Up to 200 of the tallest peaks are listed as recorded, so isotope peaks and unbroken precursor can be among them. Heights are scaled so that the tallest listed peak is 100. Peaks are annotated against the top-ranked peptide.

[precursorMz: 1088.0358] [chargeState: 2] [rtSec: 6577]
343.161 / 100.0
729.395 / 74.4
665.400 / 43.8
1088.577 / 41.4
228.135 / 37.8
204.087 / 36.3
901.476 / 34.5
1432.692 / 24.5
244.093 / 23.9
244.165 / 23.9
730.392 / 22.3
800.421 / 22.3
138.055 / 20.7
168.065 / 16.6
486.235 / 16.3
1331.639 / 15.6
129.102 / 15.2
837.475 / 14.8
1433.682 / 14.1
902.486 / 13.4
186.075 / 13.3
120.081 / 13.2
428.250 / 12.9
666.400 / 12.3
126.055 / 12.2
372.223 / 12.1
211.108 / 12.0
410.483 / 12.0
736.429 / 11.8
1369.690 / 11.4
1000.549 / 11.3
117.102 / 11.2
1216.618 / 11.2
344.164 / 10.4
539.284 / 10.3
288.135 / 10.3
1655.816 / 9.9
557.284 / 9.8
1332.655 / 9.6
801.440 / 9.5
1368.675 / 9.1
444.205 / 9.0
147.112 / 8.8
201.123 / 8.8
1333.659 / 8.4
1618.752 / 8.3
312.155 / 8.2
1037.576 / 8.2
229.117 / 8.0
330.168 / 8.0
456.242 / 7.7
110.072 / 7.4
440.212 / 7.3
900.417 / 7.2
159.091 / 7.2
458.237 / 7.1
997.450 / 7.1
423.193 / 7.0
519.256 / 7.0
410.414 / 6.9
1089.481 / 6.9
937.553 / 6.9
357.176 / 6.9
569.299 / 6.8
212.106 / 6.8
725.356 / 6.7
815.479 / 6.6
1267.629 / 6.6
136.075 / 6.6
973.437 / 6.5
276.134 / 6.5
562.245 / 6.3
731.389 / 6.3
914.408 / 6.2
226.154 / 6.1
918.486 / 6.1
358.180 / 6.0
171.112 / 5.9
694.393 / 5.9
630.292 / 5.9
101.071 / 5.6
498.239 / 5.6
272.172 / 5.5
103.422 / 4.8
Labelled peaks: 147.112 (y1), 244.165 (y2), 372.223 (y4), 519.256 (y5), 729.395 (y7), 800.421 (y8), 901.476 (y9), 1000.549 (y10), 1216.618 (y12), 1331.639 (y13), 1432.692 (y14), 1618.752 (y15), 228.135 (b2), 343.161 (b3), 456.242 (b4), 557.284 (b5), 129.102 (y1-H2O), 226.154 (y2-H2O), 736.429 (y8-CH4SO), 837.475 (y9-CH4SO), 1655.816 (y16-CH4SO), 211.108 (b2-NH3), 539.284 (b5-H2O), 725.356 (b6-H2O), 428.250 (a4), 201.123 (internal TV), 229.117 (internal DI), 244.093 (internal QD), 288.135 (internal TW), 357.176 (internal QDI), 358.180 (internal PLM[+15.9949]), 486.235 (internal PLM[+15.9949]GA), 101.071 (immonium Q), 159.091 (immonium W), 344.164 (b3 isotope), 730.392 (y7 isotope), 731.389 (y7 2nd isotope), 902.486 (y9 isotope)
Rank 1: VQDITWTDDTVTAPLM[+15.9949]GAPK
How sure: firm
Formula: C95H151N23O33S
Monoisotopic mass: 2174.0565 Da
Share of listed intensity explained: 57%
Bond coverage: 15 of 19
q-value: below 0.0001
Precursor neutral mass: 2174.057 Da

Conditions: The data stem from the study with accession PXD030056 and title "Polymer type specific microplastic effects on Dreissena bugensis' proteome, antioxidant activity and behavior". The sample was obtained from Dreissena rostriformis bugensis. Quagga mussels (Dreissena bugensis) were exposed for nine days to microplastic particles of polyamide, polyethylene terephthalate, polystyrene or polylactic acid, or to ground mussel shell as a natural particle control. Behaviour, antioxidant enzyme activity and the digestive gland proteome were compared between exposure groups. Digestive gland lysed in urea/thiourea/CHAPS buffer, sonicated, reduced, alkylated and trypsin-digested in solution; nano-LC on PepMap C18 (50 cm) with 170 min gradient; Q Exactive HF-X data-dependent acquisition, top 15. Experimental condition: material: digestive gland. The protease here was trypsin. The peptides were measured on Q Exactive HF-X.